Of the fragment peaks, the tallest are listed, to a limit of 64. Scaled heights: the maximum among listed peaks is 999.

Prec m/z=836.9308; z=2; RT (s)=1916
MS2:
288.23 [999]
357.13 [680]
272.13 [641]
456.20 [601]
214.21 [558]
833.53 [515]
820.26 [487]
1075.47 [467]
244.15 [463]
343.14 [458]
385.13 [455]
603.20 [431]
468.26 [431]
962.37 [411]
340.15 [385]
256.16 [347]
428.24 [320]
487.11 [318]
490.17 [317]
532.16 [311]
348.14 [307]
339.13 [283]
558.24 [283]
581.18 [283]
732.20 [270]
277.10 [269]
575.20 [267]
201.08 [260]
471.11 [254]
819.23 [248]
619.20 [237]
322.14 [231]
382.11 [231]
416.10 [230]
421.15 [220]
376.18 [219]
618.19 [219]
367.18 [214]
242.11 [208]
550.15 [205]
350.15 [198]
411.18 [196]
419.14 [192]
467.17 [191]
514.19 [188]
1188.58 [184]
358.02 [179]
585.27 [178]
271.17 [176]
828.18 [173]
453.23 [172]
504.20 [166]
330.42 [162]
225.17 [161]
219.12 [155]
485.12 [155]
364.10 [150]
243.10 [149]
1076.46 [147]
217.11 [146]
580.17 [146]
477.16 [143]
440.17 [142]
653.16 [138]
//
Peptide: QIDQLLESQNQTQK (high)
Mods: none
Molecular formula: C69H117N21O27
Theoretical neutral mass: 1671.8428 Da
Precursor mass error: +2.6 ppm
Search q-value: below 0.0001
From protein: HTH DNA-binding protein (zpcW, S5DQ32)
Location: 120-133
Order not shown by the fragments: Q1-I2, S8-Q9, T12-K14
Peak assignments: 357.13 is b3, 214.21 is a2, 833.53 is y7, 1075.47 is y9, 468.26 is b4-NH3, 962.37 is y8, 340.15 is b3-NH3, 339.13 is b3-H2O, 581.18 is b5-NH3, 376.18 is y3, 618.19 is y5, 242.11 is b2, 467.17 is b4-H2O, 1188.58 is y10, 358.02 is b3 iso1, 828.18 is p-H2O^2, 504.20 is y4, 225.17 is b2-NH3, 485.12 is b4, 1076.46 is y9 iso1, 580.17 is b5-H2O

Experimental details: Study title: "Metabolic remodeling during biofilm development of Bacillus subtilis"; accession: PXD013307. Material from Bacillus subtilis subsp. subtilis NCIB 3610 = ATCC 6051 = DSM 10 was analysed. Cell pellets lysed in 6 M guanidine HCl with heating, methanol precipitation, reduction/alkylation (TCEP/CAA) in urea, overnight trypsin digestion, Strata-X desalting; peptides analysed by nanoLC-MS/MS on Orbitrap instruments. Sample details: strain: NCIB 3610; material: pellicle biofilm cells; time: 28 h. The protease here was trypsin. Fragmentation | HCD. Low-resolution MS/MS; allow 0.5 m/z on fragment masses.